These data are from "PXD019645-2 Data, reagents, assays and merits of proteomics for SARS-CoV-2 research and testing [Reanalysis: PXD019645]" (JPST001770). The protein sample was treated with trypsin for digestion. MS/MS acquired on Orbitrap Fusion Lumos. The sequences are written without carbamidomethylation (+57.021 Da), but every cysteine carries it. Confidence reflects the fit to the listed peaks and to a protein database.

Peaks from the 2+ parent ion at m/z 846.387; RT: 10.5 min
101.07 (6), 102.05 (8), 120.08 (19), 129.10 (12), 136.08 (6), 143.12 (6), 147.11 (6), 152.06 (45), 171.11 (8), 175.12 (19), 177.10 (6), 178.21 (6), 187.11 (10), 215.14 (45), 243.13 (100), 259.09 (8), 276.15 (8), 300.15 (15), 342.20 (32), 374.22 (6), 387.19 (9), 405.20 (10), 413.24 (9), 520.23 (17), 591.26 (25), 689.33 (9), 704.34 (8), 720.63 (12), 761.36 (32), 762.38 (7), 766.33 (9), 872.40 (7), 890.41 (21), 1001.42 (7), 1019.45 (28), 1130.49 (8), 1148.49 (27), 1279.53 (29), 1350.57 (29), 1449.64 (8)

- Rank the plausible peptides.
  1. LEVAMEEEGLADEEK (99%)

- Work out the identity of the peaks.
  102.05 -> immonium E | 129.10 -> y1-H2O | 143.12 -> VA-CO internal | 147.11 -> y1 | 171.11 -> VA internal | 215.14 -> a2 | 243.13 -> b2 | 259.09 -> EE internal | 276.15 -> y2 | 300.15 -> EVA internal | 342.20 -> b3 | 387.19 -> y3-H2O | 405.20 -> y3 | 413.24 -> b4 | 520.23 -> y4 | 591.26 -> y5 | 704.34 -> y6 | 761.36 -> y7 | 872.40 -> y8-H2O | 890.41 -> y8 | 1019.45 -> y9 | 1148.49 -> y10 | 1279.53 -> y11 | 1350.57 -> y12 | 1449.64 -> y13

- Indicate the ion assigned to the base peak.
  The identity of the m/z 243.13 peak is b2: the first 2 residues (LE), charge 1+.

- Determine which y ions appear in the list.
  y1, y2, y3, y4, y5, y6, y7, y8, y9, y10, y11, y12 and y13.